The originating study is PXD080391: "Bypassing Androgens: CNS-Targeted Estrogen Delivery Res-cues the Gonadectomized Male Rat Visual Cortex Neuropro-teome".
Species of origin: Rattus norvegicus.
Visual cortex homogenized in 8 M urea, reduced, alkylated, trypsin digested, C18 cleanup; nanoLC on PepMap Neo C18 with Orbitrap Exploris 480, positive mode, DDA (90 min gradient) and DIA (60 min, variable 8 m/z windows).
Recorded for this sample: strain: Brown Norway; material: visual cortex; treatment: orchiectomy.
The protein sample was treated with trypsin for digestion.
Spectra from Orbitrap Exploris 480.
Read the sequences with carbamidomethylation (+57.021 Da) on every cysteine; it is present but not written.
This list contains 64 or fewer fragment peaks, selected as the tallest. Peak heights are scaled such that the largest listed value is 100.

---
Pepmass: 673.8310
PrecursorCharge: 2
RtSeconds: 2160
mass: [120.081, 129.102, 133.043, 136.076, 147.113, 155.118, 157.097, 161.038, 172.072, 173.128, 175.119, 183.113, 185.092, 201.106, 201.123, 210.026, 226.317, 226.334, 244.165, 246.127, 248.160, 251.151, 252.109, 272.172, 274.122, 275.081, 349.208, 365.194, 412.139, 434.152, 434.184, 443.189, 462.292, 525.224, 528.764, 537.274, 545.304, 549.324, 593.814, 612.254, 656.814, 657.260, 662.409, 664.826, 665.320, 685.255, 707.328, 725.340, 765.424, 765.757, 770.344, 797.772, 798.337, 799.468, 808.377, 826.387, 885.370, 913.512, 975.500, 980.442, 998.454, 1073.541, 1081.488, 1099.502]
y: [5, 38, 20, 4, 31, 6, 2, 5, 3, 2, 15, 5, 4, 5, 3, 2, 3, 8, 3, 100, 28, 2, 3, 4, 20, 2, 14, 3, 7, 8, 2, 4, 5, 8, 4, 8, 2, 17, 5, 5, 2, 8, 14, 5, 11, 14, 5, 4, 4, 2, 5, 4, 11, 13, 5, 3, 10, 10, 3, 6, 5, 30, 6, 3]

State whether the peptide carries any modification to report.
No, none to report.

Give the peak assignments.
147.11	y(1)
248.16	y(2)
349.21	y(3)
462.29	y(4)
549.32	y(5)
662.41	y(6)
799.47	y(7)
913.51	y(8)
1073.54	y(9)
537.27	y(9)^2
593.81	y(10)^2
274.12	b(2)
434.15	b(3)
685.26	b(5)
798.34	b(6)
885.37	b(7)
443.19	b(7)^2
998.45	b(8)
1099.50	b(9)
129.10	y(1)-H2O
528.76	y(9)-NH3^2
434.18	b(7)-H2O^2
980.44	b(8)-H2O
1081.49	b(9)-H2O
133.04	a(1)
246.13	a(2)
657.26	a(5)
770.34	a(6)
664.83	prec-H2O^2
665.32	prec-NH3^2
173.13	int. LS-CO
183.11	int. LS-H2O
201.12	int. LS
251.15	int. HL
252.11	int. NH
275.08	int. CN
365.19	int. NHL
412.14	int. CNH
525.22	int. ICNH

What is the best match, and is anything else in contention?
#1 CICNHLSLTTK (confidence 99%)

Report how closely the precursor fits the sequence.
Against the calculated m/z of 673.8314, the error is -0.6 ppm.